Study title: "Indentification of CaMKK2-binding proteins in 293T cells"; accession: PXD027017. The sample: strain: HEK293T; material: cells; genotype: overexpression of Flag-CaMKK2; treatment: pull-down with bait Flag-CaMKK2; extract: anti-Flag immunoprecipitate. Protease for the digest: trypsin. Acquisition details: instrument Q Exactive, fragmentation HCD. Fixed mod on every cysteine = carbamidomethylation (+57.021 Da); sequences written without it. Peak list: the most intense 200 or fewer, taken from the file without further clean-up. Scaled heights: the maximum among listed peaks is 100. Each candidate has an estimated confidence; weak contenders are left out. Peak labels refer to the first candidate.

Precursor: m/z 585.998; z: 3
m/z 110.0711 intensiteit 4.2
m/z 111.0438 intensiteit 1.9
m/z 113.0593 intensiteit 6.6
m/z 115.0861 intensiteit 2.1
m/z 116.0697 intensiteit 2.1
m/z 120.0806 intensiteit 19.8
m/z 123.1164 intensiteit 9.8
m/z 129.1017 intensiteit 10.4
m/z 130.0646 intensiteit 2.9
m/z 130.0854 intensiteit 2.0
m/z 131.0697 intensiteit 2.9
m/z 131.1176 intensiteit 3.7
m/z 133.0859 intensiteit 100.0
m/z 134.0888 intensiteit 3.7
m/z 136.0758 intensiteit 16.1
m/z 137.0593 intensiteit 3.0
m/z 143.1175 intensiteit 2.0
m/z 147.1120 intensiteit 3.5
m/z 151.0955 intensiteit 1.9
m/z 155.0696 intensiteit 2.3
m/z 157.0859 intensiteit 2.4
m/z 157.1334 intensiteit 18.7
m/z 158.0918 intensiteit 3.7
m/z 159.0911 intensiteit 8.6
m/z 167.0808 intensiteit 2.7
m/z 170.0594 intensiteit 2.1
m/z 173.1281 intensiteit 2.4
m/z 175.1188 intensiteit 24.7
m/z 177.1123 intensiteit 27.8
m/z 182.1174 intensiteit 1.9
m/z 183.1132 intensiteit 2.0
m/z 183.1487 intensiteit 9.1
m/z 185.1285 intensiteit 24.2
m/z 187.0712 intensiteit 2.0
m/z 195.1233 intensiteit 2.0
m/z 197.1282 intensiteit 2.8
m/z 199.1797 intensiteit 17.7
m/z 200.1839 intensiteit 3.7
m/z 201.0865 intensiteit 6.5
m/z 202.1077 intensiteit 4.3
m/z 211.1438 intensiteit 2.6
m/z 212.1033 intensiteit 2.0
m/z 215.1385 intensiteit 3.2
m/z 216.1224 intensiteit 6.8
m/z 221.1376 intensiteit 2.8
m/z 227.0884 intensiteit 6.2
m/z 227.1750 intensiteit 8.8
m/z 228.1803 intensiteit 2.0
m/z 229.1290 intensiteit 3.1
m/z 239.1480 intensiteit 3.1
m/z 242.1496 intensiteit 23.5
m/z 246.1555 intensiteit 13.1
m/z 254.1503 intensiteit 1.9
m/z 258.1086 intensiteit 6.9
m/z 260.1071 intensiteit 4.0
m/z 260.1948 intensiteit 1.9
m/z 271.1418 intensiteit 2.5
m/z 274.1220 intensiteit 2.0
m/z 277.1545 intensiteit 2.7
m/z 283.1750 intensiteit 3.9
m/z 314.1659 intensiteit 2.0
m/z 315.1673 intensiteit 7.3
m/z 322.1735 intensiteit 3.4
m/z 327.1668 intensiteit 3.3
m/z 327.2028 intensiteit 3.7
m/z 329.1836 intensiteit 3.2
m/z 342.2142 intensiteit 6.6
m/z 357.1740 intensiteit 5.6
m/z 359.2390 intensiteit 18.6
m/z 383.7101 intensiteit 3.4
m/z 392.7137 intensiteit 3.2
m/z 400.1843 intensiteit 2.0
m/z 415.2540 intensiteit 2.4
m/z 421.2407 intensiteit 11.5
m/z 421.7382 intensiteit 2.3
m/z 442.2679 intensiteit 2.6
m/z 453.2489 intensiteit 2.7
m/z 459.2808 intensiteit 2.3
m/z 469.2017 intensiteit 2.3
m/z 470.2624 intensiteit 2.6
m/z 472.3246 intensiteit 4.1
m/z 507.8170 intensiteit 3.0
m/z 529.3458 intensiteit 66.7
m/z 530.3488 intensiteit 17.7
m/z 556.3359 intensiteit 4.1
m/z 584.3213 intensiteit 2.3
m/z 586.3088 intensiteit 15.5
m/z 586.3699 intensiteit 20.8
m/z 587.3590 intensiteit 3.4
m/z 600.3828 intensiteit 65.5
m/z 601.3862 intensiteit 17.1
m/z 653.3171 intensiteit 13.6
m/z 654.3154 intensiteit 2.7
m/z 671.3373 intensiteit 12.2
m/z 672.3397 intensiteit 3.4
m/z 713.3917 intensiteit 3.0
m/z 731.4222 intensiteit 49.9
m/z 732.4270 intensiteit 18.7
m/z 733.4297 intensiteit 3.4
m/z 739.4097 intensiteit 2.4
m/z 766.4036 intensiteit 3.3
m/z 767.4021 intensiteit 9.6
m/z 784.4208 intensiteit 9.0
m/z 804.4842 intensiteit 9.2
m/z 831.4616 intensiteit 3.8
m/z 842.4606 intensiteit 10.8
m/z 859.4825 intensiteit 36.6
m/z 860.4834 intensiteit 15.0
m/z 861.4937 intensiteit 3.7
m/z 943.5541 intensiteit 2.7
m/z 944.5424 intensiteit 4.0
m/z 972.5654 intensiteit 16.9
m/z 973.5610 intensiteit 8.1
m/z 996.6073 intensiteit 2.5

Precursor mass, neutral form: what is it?
Result 1754.972 Da; calc: (m/z − 1.00728) × 3.

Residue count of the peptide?
Length: 17 residues.

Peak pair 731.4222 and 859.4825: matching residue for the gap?
A gap of 128.0603 fits glutamine (Q), residue mass 128.0586.

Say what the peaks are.
175.12: y1
246.16: y2
359.24: y3
472.32: y4
529.35: y5
600.38: y6
731.42: y7
859.48: y8
972.57: y9
185.13: b2
470.26: b5
671.34: b7
784.42: b8
158.09: y1-NH3
229.13: y2-NH3
342.21: y3-NH3
842.46: y8-NH3
713.39: y14-NH3 2+
766.40: b8-H2O
157.13: a2
442.27: a5
187.07: int(EG)
199.18: int(LL-CO)
201.09: int(AE)
227.18: int(LL)
242.15: int(LQ)
258.11: int(AEG)
260.11: int(QM)
271.14: int(GVN)
315.17: int(NSL)
357.17: int(AEGV)
400.18: int(EGVN)
200.18: int(LL-CO) isotope
228.18: int(LL) isotope
530.35: y5 isotope
601.39: y6 isotope
672.34: b7 isotope
732.43: y7 isotope
733.43: y7 2nd isotope
860.48: y8 isotope
861.49: y8 2nd isotope
973.56: y9 isotope

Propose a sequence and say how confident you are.
IAEGVNSLLQMAGLLAR
Match confidence: 99%

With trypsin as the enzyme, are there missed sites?
No site was missed.